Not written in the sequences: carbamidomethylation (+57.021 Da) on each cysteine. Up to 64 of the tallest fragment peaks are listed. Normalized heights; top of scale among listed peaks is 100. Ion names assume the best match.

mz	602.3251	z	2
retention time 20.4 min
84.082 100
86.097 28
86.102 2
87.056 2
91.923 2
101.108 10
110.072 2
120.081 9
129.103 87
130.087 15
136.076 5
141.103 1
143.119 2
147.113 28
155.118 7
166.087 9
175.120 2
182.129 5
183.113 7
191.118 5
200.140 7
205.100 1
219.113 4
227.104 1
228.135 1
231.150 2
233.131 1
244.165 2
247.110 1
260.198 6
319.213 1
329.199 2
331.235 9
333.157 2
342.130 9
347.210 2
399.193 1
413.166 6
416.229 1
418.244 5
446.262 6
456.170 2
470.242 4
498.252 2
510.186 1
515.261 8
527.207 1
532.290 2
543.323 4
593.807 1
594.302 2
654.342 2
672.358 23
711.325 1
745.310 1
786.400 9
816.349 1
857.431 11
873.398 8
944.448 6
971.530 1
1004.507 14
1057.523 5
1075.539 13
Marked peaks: y1 +K (147.113) | y2 +L (260.198) | y3 +A (331.235) | y4 +D (446.262) | y6 +PE (672.358) | y7 +N (786.400) | y8 +A (857.431) | y9 +F (1004.507) | y10 +A (1075.539) | b2 +KA (200.140) | b3 +F (347.210) | b4 +A (418.244) | b5 +N (532.290) | b9 (944.448) | b10 +L (1057.523) | y1-H2O (129.103) | y1-NH3 (130.087) | y6-H2O (654.342) | b2-H2O (182.129) | b2-NH3 (183.113) | b3-H2O (329.199) | b5-NH3 (515.261) | a1 (101.108) | a3 (319.213) | precursor-NH3^2 (593.807) | int(AF-CO) (191.118) | int(AF) (219.113) | int(PE) (227.104) | int(FAN) (333.157) | int(PED) (342.130) | int(PEDA) (413.166) | int(NPED) (456.170) | imm. K-NH3 (84.082) | imm. L/I (86.097) | imm. N (87.056) | imm. F (120.081)
Best match: KAFANPEDALK, near certain, 99%
Modified residues: none
Chemical formula: C54H86N14O17
Theoretical neutral mass: 1202.6295 Da
Mass error: +5.1 ppm
Explained intensity: 87%
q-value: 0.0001
Source protein: Prostaglandin E synthase (Ptges, Q9JM51)
Residues: 43-53
Observed mass: 1202.636 Da
Residues the ladder does not order: P6-E7

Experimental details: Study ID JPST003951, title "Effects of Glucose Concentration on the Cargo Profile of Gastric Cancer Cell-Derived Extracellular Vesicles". Source organism: Mus musculus. Proteolysis: trypsin. The mass spectrometer used for acquisition was Q Exactive.